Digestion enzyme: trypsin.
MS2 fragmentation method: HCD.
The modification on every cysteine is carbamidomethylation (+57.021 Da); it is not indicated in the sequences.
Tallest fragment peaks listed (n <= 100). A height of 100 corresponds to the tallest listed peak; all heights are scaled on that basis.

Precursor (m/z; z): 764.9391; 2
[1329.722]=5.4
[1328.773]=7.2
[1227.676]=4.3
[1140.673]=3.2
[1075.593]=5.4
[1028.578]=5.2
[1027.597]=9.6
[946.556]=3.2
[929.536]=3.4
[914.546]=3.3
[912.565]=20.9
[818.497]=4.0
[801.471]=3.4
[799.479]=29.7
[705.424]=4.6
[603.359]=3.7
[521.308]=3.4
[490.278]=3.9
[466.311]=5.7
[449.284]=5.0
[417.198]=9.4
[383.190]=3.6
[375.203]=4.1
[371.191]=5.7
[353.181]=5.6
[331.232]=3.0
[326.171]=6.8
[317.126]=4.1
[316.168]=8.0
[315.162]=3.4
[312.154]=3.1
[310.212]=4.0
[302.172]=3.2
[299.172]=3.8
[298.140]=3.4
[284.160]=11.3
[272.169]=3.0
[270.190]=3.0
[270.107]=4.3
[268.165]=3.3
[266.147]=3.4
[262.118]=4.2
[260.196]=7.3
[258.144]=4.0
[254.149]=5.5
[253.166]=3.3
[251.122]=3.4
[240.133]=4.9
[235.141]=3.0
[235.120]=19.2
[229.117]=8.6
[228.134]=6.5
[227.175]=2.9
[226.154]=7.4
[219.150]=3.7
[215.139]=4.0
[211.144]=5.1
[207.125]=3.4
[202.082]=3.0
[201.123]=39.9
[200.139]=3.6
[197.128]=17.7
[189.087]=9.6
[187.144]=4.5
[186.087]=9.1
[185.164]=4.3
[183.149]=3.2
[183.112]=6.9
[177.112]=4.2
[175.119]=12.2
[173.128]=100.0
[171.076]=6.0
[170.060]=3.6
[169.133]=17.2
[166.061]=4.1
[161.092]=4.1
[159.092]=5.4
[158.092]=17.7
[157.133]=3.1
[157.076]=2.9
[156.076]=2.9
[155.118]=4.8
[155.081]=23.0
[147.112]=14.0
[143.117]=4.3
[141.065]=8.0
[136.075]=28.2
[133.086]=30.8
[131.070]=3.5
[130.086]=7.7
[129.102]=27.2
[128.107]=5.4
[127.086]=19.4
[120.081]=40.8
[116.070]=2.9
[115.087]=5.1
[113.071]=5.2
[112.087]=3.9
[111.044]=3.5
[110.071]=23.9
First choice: SIGPVEQLALNFIK
Probability correct: 99%
Modifications: none | Molecular formula: C71H117N17O20 | Calculated monoisotopic mass: 1527.8661 Da | Share of listed intensity explained: 34% | Order not fixed by the main ion series: S1-I2, P4-L8, A9-L10, N11-F12
Assigned peaks:
120.08: imm. F
129.10: y_1-H2O
130.09: y_1-NH3
147.11: y_1
173.13: a_2
183.11: b_2-H2O
201.12: b_2
240.13: b_3-H2O
254.15: internal GPV
258.14: b_3
260.20: y_2
268.17: internal IGP
299.17: internal ALN
326.17: internal PVE
353.18: internal EQL-H2O
371.19: internal EQL
375.20: internal LNF
383.19: internal GPVE
521.31: y_4
705.42: y_6
929.54: y_8-NH3